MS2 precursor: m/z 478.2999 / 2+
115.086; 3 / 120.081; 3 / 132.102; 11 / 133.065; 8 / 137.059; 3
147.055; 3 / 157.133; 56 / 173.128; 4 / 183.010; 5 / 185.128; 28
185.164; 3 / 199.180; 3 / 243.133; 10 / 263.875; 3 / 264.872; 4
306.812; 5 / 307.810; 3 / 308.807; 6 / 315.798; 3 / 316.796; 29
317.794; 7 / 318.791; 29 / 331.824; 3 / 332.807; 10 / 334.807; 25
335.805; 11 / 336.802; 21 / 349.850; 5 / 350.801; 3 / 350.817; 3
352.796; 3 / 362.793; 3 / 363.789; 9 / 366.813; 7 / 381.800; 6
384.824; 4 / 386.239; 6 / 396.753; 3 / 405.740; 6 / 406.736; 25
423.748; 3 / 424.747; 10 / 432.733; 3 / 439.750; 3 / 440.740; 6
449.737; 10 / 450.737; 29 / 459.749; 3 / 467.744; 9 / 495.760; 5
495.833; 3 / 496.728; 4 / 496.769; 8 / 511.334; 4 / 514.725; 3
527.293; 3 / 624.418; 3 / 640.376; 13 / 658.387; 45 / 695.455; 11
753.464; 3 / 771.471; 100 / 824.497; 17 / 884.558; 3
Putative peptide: ALLGRLAEL (confident)
Modified residues: none | Calculated mass: 954.5862 Da | Intensity explained: 46% | Cleavages seen: 7 of 8 | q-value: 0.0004 | Protein: Lysine-specific demethylase 5C (KDM5C, P41229) | Location: 1303-1311 | Protein's organism: Homo sapiens | Measured neutral mass: 954.585 Da
Assigned peaks: 771.471 -> y7, 157.133 -> a2, 658.387 -> y6, 185.128 -> b2, 824.497 -> b8, 640.376 -> y6-18, 132.102 -> y1, 695.455 -> b7, 243.133 -> y2-18, 386.239 -> y7^2, 511.334 -> b5, 753.464 -> y7-18, 624.418 -> b6, 884.558 -> y8

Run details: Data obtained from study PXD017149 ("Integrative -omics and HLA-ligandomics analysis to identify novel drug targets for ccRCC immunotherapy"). Source organism: Homo sapiens. Experimental condition: material: tumor tissue; clinical group: clear cell renal cell carcinoma; extract: HLA class I peptides (W6/32 immunoprecipitation). Enzyme field: none; sample not digested. Instrument: LTQ Orbitrap (fragmentation by HCD).